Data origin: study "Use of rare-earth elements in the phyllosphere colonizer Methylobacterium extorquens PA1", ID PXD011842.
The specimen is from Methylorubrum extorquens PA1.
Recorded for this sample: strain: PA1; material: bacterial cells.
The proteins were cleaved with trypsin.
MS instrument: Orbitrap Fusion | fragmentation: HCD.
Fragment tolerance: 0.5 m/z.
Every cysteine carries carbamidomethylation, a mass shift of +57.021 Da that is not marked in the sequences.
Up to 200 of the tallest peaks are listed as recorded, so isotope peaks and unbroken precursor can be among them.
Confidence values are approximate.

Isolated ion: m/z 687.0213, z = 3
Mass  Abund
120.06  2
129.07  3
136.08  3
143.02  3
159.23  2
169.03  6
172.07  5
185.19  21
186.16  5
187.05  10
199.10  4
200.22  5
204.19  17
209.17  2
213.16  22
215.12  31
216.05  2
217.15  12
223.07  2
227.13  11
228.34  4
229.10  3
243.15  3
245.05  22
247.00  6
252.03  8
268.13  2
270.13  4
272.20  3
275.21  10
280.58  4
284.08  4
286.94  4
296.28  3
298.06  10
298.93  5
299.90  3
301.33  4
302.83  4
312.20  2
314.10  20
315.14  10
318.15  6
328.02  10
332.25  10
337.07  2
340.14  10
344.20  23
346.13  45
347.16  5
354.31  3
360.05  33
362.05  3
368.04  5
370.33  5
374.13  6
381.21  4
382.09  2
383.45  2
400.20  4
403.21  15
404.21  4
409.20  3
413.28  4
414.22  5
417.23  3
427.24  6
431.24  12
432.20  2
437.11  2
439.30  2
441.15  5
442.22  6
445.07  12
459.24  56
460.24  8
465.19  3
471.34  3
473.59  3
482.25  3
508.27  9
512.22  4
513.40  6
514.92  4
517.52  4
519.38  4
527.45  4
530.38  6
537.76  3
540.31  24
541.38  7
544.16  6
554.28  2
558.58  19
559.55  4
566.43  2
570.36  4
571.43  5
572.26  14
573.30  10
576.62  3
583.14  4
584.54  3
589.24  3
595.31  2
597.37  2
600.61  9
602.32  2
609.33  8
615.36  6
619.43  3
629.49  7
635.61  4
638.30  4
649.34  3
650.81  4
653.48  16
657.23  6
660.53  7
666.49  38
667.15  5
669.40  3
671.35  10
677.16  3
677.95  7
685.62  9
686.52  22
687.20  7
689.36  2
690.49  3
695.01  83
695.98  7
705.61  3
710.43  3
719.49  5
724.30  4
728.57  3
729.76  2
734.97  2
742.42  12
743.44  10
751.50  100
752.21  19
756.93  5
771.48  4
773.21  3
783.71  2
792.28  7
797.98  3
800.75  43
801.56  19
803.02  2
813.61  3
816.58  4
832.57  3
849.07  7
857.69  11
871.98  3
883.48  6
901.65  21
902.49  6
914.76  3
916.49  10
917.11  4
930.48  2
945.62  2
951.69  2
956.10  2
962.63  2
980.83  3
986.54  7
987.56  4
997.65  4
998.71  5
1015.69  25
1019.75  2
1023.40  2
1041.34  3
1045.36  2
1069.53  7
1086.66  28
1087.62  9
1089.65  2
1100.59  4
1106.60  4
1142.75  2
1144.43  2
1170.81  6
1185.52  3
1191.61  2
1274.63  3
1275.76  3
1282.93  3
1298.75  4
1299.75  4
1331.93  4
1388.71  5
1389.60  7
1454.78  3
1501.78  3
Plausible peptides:
- VDMLVIGGGMANTFLHAQGK (prob. 99%)
Mods: none
Chemical formula: C90H147N25O26S2
Theoretical neutral mass: 2058.0391 Da
Precursor mass error: +1.5 ppm
Explained intensity: 45%
Source protein: Phosphoglycerate kinase (pgk, A9W5A7)
Taxon: Methylorubrum extorquens
Neutral mass: 2058.042 Da
Order not shown by the fragments: V1-D2, T13-F14, G19-K20
Annotated peaks:
* 120.06 = imm F
* 187.05 = a2 or y2-NH3
* 204.19 = y2
* 215.12 = b2
* 332.25 = y3
* 346.13 = b3
* 403.21 = y4
* 404.21 = y4 iso1
* 431.24 = a4
* 459.24 = b4
* 460.24 = b4 iso1
* 508.27 = y9++
* 540.31 = y5
* 541.38 = y5 iso1
* 558.58 = b5
* 559.55 = b5 iso1
* 572.26 = y17+++
* 600.61 = y11-H2O++
* 609.33 = y11++
* 653.48 = y6
* 666.49 = y13++
* 671.35 = b6
* 695.01 = y14++
* 742.42 = y15-H2O++
* 751.50 = y15++
* 800.75 = y7 or y16++
* 857.69 = y17++
* 901.65 = y8
* 902.49 = y8 iso1
* 1015.69 = y9
* 1086.66 = y10
* 1087.62 = y10 iso1
* 1274.63 = y12